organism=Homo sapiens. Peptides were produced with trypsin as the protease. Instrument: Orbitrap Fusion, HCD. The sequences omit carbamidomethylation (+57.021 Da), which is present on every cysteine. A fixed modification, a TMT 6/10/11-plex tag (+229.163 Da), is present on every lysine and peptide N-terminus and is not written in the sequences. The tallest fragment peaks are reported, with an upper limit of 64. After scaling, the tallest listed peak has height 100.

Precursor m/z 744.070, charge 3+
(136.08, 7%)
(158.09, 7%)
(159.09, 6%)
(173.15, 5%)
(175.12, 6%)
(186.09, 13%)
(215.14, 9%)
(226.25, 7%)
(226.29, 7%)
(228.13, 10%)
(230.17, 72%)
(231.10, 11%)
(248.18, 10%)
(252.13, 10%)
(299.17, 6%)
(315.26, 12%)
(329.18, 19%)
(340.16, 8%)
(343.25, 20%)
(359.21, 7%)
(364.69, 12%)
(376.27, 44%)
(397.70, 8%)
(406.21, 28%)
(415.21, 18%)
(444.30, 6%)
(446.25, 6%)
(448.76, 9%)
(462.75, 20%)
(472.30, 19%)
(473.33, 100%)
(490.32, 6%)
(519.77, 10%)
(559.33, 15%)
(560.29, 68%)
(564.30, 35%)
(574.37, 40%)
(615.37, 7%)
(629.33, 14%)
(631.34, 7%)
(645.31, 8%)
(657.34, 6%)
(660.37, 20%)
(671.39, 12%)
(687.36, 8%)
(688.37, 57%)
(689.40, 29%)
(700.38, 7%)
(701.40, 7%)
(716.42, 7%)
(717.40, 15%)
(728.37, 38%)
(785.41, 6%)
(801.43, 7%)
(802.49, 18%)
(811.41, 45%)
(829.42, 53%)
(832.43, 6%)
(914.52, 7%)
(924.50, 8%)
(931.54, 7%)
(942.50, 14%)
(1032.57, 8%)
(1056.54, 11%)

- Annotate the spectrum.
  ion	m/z
y1	376.27
y2	473.33
y3	574.37
y4	689.40
y5	802.49
y6	931.54
y7	1032.57
y11++	701.40
b1	359.21
b2	446.25
b3	560.29
b4	657.34
b5	728.37
b6	829.42
b7	942.50
b8	1056.54
y4-H2O	671.39
b6-H2O	811.41
b7-H2O	924.50
a5	700.38
a6	801.43
a7	914.52
internal NA-CO	158.09
internal NA	186.09
internal TI	215.14
internal IN	228.13
internal TE	231.10
internal INA	299.17
internal ATEL	415.21
cleaved tag	230.17

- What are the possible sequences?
  ESNPATINAATELDTPK, probability 0.99

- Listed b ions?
  b1, b2, b3, b4, b5, b6, b7 and b8.

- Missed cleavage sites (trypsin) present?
  Zero missed sites.